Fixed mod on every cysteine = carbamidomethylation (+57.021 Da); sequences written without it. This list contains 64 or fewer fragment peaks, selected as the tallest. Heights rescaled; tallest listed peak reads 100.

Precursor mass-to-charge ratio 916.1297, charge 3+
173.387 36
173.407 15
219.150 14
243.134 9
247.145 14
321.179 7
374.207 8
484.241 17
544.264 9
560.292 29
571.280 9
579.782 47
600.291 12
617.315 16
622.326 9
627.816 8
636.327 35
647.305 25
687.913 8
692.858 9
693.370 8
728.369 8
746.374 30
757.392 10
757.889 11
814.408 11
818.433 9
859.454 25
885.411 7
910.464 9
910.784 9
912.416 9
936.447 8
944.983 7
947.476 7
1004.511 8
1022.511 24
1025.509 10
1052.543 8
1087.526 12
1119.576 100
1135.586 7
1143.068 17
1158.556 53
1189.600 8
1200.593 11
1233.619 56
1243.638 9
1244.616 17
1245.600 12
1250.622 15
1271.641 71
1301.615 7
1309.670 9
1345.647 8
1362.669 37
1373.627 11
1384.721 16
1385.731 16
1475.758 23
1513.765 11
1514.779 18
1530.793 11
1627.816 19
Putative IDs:
#1 FVTNPDRQEAILENPYIVYYSSK	0.99
Mass error: +0.8 ppm
Cleavages seen: 14 of 22
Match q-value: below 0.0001
From protein: Chaperonin GroEL (groEL2, A0A0D8FX83)
Measured neutral mass: 2745.367 Da
Termini: one end was not made by the enzyme
Stretches of unproven order: F1-V2, T3-N4, P5-E9, S21-K23
Matched peaks:
173.387 36 ?
173.407 15 ?
219.150 14 a2
243.134 9 internal LE
247.145 14 b2
321.179 7 y3
374.207 8 internal PYI
484.241 17 y4
544.264 9 b9^2+
560.292 29 y9^2+
571.280 9 ?
579.782 47 b10^2+
600.291 12 ?
617.315 16 y10^2+
622.326 9 ?
627.816 8 b11-NH3^2+
636.327 35 b11^2+
647.305 25 y5
687.913 8 ?
692.858 9 b12^2+
693.370 8 ?
728.369 8 y6-H2O
746.374 30 y6
757.392 10 b13^2+
757.889 11 b13^2+ isotope
814.408 11 b14^2+
818.433 9 ?
859.454 25 y7
885.411 7 ?
910.464 9 prec-NH3^3+
910.784 9 ?
912.416 9 ?
936.447 8 ?
944.983 7 ?
947.476 7 ?
1004.511 8 y8-H2O
1022.511 24 y8
1025.509 10 ?
1052.543 8 ?
1087.526 12 b9
1119.576 100 y9
1135.586 7 ?
1143.068 17 y19^2+
1158.556 53 b10
1189.600 8 ?
1200.593 11 ?
1233.619 56 y10
1243.638 9 a11
1244.616 17 ?
1245.600 12 ?
1250.622 15 y21^2+
1271.641 71 b11
1301.615 7 ?
1309.670 9 ?
1345.647 8 y11-NH3
1362.669 37 y11
1373.627 11 ?
1384.721 16 b12
1385.731 16 b12 isotope
1475.758 23 y12
1513.765 11 b13
1514.779 18 b13 isotope
1530.793 11 ?
1627.816 19 b14

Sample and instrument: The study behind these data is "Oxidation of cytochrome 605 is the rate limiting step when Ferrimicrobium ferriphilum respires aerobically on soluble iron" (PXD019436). Taxon: Ferrimicrobium acidiphilum DSM 19497. Sample details: run type: fraction series; strain: DSM 19497; material: cells; fraction: basic reverse phase fraction 01. Digest: trypsin. Instrument used: Orbitrap Fusion. Fragmentation used: HCD.